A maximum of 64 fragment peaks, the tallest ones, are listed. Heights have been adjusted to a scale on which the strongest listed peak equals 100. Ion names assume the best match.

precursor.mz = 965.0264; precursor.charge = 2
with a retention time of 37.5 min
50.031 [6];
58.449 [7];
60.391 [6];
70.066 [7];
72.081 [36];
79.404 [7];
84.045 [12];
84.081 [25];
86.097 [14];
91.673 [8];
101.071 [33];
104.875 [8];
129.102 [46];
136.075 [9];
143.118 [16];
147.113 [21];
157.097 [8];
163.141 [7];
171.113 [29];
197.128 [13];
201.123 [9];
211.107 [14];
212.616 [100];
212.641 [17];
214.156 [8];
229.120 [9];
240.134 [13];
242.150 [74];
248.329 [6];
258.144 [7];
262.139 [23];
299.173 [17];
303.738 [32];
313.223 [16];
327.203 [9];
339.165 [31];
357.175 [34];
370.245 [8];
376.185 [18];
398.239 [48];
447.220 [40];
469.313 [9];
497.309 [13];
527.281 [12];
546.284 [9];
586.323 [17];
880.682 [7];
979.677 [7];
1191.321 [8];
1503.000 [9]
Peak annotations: 147.113 is y1 +K, 262.139 is y2 +D, 376.185 is y3 +N, 447.220 is y4 +A, 546.284 is y5 +V, 171.113 is b2 +VA, 242.150 is b3 +A, 398.239 is b5 +VG, 497.309 is b6 +V, 129.102 is y1-H2O, 143.118 is a2, 214.156 is a3, 370.245 is a5, 469.313 is a6, 299.173 is int(VAQ), 327.203 is int(AVGV), 70.066 is imm. P, 72.081 is imm. V, 84.045 is imm. E-H2O, 84.081 is imm. K-NH3, 101.071 is imm. Q, 136.075 is imm. Y
Candidates, best first:
* VAAVGVEKPVAQAYVANDK, very high, 99%
Modified residues: none; Chemical formula: C86H141N23O27; Precursor error: +0.8 ppm; Intensity explained: 54%; Bond coverage: 9 of 18; Protein: Periplasmic component/domain (HisJ) (FTRO_0080690, A0A3F3HB77); Position in protein: 195-213; Protein's organism: Fructobacillus tropaeoli

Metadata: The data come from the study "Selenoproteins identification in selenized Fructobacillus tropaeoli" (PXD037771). In terms of species, the sample is from Fructobacillus tropaeoli. Conditions of this sample: strain: CRL 2034; material: cell-free extract; medium: MRSf; time: 24 h growth; extract: size-exclusion chromatography selenium peak fraction, trypsin digest. The peptides result from digestion with trypsin. Recorded with HCD fragmentation (instrument: Q Exactive HF).